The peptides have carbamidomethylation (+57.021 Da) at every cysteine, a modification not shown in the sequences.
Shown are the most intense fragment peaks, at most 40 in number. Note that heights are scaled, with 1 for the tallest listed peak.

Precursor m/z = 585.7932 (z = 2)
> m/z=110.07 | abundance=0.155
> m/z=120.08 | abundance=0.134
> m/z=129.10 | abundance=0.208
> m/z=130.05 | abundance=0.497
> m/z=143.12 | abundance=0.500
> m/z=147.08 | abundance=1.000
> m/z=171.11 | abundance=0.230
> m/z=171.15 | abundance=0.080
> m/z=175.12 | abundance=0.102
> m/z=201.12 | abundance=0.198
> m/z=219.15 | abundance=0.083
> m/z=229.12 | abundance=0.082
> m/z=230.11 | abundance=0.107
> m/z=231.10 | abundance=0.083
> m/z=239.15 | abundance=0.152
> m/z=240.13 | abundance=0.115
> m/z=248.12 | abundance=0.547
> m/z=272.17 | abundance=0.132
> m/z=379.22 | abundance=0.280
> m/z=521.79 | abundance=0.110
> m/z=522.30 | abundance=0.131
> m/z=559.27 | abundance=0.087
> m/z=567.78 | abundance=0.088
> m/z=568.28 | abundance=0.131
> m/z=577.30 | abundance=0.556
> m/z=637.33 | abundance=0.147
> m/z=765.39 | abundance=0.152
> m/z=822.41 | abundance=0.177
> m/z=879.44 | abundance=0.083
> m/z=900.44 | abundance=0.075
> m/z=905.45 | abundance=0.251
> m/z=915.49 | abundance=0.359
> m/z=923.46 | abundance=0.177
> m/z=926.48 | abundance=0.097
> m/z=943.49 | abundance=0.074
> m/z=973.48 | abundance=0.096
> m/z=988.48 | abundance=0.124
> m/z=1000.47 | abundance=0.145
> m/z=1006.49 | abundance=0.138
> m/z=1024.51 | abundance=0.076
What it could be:
1. AVTLHDQGTTQ [99%]
Elemental formula: C48H79N15O19
Calculated mass: 1169.5677 Da
Bonds covered: 7 of 10
From protein: Ubiquitin-like modifier-activating enzyme 1 (Uba1, Q02053)
Location: 98-108
Organism: Mus musculus
Measured neutral mass: 1169.572 Da
Specificity: one end was not made by the enzyme
Stretches of unproven order: A1-V2, T3-H5
Peak annotations: 147.08 (y(1)), 248.12 (y(2)), 143.12 (a(2)), 130.05 (y(1)-NH3), 905.45 (b(9)-H2O), 171.11 (b(2)), 201.12 (internal VT), 822.41 (b(8)), 923.46 (b(9)), 110.07 (imm. H), 765.39 (b(7)), 637.33 (b(6)), 1000.47 (y(9)), 1006.49 (b(10)-H2O), 522.30 (b(5)), 230.11 (y(2)-H2O), 231.10 (y(2)-NH3), 1024.51 (b(10))

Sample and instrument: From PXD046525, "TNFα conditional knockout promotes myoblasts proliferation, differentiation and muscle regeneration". organism=Mus musculus. Proteins were proteolysed with trypsin. The spectra come from Orbitrap Exploris 480, and fragmentation was by HCD.